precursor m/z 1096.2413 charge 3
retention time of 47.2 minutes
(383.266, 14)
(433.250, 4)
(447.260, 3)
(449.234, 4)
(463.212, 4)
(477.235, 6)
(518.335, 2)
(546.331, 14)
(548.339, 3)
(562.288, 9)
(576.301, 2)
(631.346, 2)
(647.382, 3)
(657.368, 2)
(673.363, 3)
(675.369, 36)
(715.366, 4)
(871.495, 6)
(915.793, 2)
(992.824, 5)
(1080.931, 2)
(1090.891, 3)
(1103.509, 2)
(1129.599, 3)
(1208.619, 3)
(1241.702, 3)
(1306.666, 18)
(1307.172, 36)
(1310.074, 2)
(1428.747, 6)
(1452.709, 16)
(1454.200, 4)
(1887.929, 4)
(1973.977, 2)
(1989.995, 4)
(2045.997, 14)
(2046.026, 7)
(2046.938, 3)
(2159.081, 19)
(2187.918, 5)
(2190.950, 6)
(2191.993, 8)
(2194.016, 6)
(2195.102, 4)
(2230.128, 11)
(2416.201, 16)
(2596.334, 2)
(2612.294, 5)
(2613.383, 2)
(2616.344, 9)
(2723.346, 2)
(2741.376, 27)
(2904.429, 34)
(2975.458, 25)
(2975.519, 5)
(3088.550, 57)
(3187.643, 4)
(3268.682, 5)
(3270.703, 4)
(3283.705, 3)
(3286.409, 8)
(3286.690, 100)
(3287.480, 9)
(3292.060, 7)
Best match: VVIAYEPVWAIGTGETATPEQAQEIHAHIR [fairly high]
Formula: C148H228N40O45 | Monoisotopic mass: 3285.6782 Da | Precursor error: +7.3 ppm | Bonds covered: 12 of 29 | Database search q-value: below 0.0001 | Source protein: Triosephosphate isomerase (tpiA, A0A3M7L7U7) | Organism: Chryseobacterium nematophagum | Order taken from the database: P7-V8, G12-T13, G14-T18, P19-R30
Ion assignments: 1428.747 (y12), 1887.929 (y17), 2045.997 (y19), 2159.081 (y20), 2230.128 (y21), 2416.201 (y22), 1208.619 (y22++), 2612.294 (y24), 1306.666 (y24++), 2741.376 (y25), 2904.429 (y26), 1452.709 (y26++), 2975.458 (y27), 3088.550 (y28), 3187.643 (y29), 383.266 (b4), 546.331 (b5), 675.369 (b6), 871.495 (b8), 1241.702 (b11), 2723.346 (y25-H2O), 657.368 (b6-H2O), 2195.102 (b21-H2O), 518.335 (a5), 647.382 (a6), 3286.690 (p), 447.260 (int VIAY), 477.235 (int IAYE), 1307.172 (y24++ 13C)

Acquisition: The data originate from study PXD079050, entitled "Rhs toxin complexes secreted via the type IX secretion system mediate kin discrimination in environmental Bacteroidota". Sample origin: Chryseobacterium nematophagum. The sample: material: culture supernatant (secreted proteins); time: overnight culture; extract: TCA precipitation. Digestion protease: trypsin. Mass spectrometer: timsTOF HT.